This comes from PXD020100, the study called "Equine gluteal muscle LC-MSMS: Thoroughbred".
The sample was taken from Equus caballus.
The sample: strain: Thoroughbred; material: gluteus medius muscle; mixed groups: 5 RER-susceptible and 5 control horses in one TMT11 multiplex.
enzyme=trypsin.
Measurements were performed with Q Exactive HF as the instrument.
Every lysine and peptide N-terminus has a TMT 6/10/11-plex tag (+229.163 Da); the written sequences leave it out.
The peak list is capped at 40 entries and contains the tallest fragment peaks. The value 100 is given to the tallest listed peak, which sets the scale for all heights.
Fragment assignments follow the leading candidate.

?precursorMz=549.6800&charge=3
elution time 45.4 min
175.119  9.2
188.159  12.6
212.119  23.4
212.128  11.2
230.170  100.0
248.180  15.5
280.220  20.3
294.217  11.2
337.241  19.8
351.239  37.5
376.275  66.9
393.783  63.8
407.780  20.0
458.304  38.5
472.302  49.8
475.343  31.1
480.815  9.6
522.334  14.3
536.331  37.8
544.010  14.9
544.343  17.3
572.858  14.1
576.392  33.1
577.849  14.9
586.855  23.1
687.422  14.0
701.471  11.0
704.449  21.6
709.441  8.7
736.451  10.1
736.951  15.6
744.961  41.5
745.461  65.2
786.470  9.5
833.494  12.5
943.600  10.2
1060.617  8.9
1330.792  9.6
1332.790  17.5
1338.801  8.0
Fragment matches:
| m/z | ion |
|---|---|
| 230.170 | whole tag |
| 376.275 | y1 |
| 472.302 | b4++ |
| 536.331 | b5++ |
| 351.239 | b2++ |
| 576.392 | y3 |
| 475.343 | y2 |
| 586.855 | b6++ |
| 704.449 | y4 |
| 407.780 | b3++ |
| 544.343 | precursor-NH3+++ 13C |
| 577.849 | b6-H2O++ |
| 544.010 | precursor-NH3+++ |
| 687.422 | y4-NH3 |
| 833.494 | y5 |
| 294.217 | b1++ |
| 701.471 | b2 |
| 943.600 | b4 |
| 1060.617 | y7 |
Possible peptides:
1. KNLEQTVK	high
PTMs: only the fixed ones | Elemental formula: C65[13C]12H134N15[15N]3O20 | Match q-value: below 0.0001 | Stretches of unproven order: none